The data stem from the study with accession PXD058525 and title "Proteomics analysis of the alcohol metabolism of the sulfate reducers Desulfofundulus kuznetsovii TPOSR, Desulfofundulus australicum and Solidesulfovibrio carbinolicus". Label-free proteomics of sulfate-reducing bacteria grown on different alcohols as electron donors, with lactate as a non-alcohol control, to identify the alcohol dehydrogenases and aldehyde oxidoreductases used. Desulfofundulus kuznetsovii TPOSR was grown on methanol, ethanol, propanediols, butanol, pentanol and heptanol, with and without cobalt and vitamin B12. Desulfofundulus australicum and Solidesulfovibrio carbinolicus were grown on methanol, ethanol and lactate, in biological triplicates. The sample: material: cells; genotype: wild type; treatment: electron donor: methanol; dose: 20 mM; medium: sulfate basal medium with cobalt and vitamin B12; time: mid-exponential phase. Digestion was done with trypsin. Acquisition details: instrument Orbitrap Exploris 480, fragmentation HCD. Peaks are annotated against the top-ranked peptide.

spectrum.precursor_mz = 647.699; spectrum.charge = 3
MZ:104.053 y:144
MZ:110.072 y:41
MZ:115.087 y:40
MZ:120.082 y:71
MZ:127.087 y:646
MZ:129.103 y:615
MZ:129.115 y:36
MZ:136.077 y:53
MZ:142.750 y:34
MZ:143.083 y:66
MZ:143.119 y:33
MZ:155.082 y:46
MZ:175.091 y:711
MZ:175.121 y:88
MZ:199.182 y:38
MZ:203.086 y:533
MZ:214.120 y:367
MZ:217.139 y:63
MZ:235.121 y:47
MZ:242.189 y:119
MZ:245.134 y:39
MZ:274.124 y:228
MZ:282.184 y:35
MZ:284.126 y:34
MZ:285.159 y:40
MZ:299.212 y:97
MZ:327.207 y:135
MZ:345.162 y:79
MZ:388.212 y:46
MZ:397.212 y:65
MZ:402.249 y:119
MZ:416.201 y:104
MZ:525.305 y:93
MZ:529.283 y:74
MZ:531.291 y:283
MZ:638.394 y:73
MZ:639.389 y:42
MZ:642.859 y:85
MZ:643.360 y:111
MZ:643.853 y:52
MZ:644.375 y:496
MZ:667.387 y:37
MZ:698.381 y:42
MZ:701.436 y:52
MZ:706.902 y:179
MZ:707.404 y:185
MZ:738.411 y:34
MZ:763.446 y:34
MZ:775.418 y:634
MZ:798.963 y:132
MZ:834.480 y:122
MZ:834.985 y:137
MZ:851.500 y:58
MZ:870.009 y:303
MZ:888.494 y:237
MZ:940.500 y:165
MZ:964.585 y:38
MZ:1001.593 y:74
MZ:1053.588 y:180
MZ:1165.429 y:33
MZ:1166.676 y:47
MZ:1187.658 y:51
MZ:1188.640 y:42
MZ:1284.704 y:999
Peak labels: 175.121 = y1, 402.249 = y3, 531.291 = y4, 644.375 = y5, 775.418 = y6, 388.212 = y6^2, 888.494 = y7, 1001.593 = y8, 1187.658 = y10, 1284.704 = y11, 642.859 = y11^2, 706.902 = y12^2, 763.446 = y13^2, 798.963 = y14^2, 834.480 = y15^2, 870.009 = y16^2, 203.086 = b2, 274.124 = b3, 345.162 = b4, 416.201 = b5, 529.283 = b6, 940.500 = b10, 1053.588 = b11, 1166.676 = b12, 698.381 = y12-NH3^2, 175.091 = a2, 115.087 = int. AA-CO, 127.087 = int. PG-CO, 143.083 = int. AA, 155.082 = int. PG, 214.120 = int. AAA, 217.139 = int. LM-CO, 242.189 = int. LK, 245.134 = int. LM, 284.126 = int. PGE, 327.207 = int. AAAL, 397.212 = int. PGEI, 104.053 = imm M, 129.115 = imm R, 643.360 = y11^2+i, 707.404 = y12^2+i, 834.985 = y15^2+i
Sequence: AMAAALKPGEILMLENLR
Confidence: 99%
Modifications: none; Theoretical neutral mass: 1940.0587 Da; Explained intensity: 83%; Bond coverage: 14 of 17; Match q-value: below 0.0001; Source protein: Phosphoglycerate kinase (pgk, A0A4P6HL23); Protein positions: 101-118; Order taken from the database: A1-M2, G9-E10, N16-L17